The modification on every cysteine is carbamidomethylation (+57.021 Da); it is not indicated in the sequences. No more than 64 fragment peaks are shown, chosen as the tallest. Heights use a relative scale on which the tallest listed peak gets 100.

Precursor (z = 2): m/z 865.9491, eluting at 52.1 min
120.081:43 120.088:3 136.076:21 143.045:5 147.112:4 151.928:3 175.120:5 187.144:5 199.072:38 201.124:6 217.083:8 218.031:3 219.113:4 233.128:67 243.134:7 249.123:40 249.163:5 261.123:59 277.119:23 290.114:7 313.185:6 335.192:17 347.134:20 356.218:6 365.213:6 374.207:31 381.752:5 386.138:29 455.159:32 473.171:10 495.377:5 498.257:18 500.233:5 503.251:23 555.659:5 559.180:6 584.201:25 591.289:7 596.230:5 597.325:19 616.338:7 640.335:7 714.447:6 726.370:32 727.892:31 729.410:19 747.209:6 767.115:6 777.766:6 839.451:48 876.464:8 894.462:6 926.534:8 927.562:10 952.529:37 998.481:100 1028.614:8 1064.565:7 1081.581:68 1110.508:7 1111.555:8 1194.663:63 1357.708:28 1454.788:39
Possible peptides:
1. FEPYLEILEVYSTK: firm, 99%
PTMs: none
Formula: C83H123N15O25
Theoretical neutral mass: 1729.8815 Da
Share of listed intensity explained: 61%
Bond coverage: 11 of 13
Protein: Sphingosine-1-phosphate lyase 1 (SGPL1, O95470)
Neutral mass: 1729.884 Da
Annotated peaks: 147.112 -> y1, 335.192 -> y3, 498.257 -> y4, 597.325 -> y5, 726.370 -> y6, 839.451 -> y7, 952.529 -> y8, 1081.581 -> y9, 1194.663 -> y10, 1357.708 -> y11, 1454.788 -> y12, 727.892 -> y12(2+), 277.119 -> b2, 1064.565 -> y9-NH3, 249.123 -> a2, 233.128 -> int(PY-CO), 243.134 -> int(LE), 261.123 -> int(PY), 356.218 -> int(LEI), 374.207 -> int(PYL), 503.251 -> int(EPYL), 616.338 -> int(PYLEI), 120.081 -> immonium F, 136.076 -> immonium Y

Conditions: The sample was taken from Homo sapiens. Experimental condition: run type: fraction series; strain: MHCC97H; material: cells; health: hepatocellular carcinoma; method: Q Exactive, data-dependent LC-MS/MS; fraction: fraction 11. The technique used to fragment the peptides was HCD.